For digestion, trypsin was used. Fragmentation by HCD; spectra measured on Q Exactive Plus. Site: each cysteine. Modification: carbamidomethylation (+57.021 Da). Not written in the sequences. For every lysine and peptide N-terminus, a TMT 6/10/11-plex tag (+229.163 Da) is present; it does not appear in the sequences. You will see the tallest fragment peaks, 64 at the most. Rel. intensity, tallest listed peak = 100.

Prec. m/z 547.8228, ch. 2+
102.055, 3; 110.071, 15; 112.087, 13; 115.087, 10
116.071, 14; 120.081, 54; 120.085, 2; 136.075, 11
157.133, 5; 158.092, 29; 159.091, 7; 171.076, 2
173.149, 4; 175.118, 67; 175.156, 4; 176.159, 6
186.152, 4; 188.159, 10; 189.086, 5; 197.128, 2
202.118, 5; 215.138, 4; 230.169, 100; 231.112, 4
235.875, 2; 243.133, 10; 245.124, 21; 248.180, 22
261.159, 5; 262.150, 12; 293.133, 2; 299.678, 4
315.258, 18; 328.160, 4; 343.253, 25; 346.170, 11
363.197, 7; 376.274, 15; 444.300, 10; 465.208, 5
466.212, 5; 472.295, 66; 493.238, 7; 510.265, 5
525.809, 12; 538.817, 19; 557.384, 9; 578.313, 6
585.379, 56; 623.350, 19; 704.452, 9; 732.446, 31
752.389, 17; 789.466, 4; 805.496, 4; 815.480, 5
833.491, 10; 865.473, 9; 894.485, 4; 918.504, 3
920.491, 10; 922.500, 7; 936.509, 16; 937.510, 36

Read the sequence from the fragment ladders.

For precursor m/z 547.8228 and charge 2+: neutral mass 1093.631 Da.

The y ions, taken from the C-terminus, build up from water plus a proton (19.018):
y1 175.118: +156.100 = R
y2 262.150: +87.032 = S
y3 363.197: +101.047 = T
y4 510.265: +147.068 = F
y5 623.350: +113.085 = L/I
y6 752.389: +129.039 = E
Beyond the last y ion, up to the whole peptide (MH+): 342.25 = L/I with the terminal +229.16

b series from the N-terminal end, starting value H+ (1.007):
b1 343.253: +342.246 = L/I with the terminal +229.16
b2 472.295: +129.042 = E
b3 585.379: +113.084 = L/I
b4 732.446: +147.067 = F
b5 833.491: +101.045 = T
Remaining mass between the last b ion and MH+ - H2O: 243.14 = a gap consistent with R + S

The spectrum is assigned to LELFTSR, calculated mass 1093.633 Da. The masses do not tell L from I, so that choice is not read from the ladders.

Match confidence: 0.99
Interpreted peaks:
m/z 230.169: intact tag
m/z 175.118: y1
m/z 472.295: b2
m/z 585.379: b3
m/z 120.081: imm(F)
m/z 732.446: b4
m/z 158.092: y1-NH3
m/z 343.253: b1
m/z 245.124: y2-NH3
m/z 538.817: parent-H2O(2+)
m/z 623.350: y5
m/z 315.258: a1
m/z 752.389: y6
m/z 112.087: imm(R-NH3)
m/z 262.150: y2
m/z 346.170: y3-NH3
m/z 833.491: b5
m/z 243.133: internal-EL
m/z 444.300: a2
m/z 704.452: a4
m/z 557.384: a3
m/z 493.238: y4-NH3
m/z 363.197: y3
m/z 510.265: y4
m/z 189.086: internal-TS
m/z 815.480: b5-H2O
m/z 261.159: internal-LF
m/z 215.138: internal-EL-CO
m/z 805.496: a5
m/z 102.055: imm(E)
m/z 171.076: internal-TS-H2O